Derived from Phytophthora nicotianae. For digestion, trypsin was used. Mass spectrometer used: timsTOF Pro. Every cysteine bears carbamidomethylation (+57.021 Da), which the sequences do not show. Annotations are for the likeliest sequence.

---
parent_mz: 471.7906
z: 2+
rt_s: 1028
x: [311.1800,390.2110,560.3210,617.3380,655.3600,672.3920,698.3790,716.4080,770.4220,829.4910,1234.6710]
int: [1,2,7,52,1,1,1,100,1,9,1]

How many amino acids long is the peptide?
Residues: 9.

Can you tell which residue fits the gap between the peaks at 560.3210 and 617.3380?
Observed difference: 57.0170. Matching residue: glycine (G). Residue mass: 57.0215.

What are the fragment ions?
m/z 390.21: y3
m/z 560.32: y5
m/z 617.34: y6
m/z 716.41: y7
m/z 829.49: y8

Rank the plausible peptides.
1. IIVGGITNR | firm, 99%

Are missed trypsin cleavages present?
No, none.

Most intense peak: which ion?
The m/z 716.4080 peak is y7, meaning the last 7 residues (VGGITNR), charge 1+.

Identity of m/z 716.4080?
Ion: y7. m/z: 716.4080. Corresponds to the last 7 residues (VGGITNR), charge 1+.